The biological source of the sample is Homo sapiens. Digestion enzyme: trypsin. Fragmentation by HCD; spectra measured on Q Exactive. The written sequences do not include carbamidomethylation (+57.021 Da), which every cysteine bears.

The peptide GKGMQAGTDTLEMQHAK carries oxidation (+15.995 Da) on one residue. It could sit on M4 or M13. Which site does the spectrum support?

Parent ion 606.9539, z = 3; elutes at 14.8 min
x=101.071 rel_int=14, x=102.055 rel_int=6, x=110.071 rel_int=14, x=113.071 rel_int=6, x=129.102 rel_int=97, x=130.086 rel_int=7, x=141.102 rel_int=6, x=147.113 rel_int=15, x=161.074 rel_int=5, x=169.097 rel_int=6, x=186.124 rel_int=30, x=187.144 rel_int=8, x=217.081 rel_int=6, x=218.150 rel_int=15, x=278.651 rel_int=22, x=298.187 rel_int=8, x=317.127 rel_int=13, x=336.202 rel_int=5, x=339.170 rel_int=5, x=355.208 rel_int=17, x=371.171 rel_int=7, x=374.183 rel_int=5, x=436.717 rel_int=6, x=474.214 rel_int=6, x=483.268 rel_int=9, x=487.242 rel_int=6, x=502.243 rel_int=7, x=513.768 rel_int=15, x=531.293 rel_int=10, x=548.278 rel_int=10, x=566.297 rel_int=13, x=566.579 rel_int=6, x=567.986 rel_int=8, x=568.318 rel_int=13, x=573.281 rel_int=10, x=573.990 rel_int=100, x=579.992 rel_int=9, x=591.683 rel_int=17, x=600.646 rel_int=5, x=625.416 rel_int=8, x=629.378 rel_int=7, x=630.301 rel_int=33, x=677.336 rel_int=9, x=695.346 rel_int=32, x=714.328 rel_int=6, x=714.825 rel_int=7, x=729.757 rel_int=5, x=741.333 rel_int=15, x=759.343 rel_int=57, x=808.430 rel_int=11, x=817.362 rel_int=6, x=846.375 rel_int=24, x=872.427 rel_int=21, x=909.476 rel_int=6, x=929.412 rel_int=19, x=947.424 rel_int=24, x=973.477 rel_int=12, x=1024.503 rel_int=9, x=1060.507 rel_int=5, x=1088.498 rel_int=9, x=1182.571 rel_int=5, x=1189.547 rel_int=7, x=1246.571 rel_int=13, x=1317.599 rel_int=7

With the modification at M13, the peptide reads GKGMQAGTDTLEM[Oxidation]QHAK. M13 accounts for b7 at 630.301, y6 at 759.343 and b9 at 846.375, which M4 cannot do.

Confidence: confident
Assigned peaks: 101.07 = Imm-Q; 102.06 = Imm-E; 110.07 = Imm-H; 113.07 = b3-18(2+); 129.10 = y1-18; 130.09 = y1-17; 147.11 = y1; 169.10 = b2-17; 186.12 = b2; 217.08 = int TD; 218.15 = y2; 317.13 = int GMQ; 355.21 = y3; 371.17 = y6-18(2+); 374.18 = b4; 436.72 = y7(2+); 474.21 = b10(2+); 483.27 = y4; 487.24 = y8(2+); 502.24 = b5; 573.28 = b6; 630.30 = b7; 695.35 = y6-64; 714.33 = b8-17; 714.83 = y13-17(2+); 741.33 = y6-18; 759.34 = y6; 808.43 = y7-64; 817.36 = y15(2+); 846.38 = b9; 872.43 = y7; 909.48 = y8-64; 929.41 = b10-18; 947.42 = b10; 973.48 = y8; 1024.50 = y9-64; 1060.51 = b11; 1088.50 = y9; 1182.57 = y11-64; 1189.55 = b12; 1246.57 = y11; 1317.60 = y12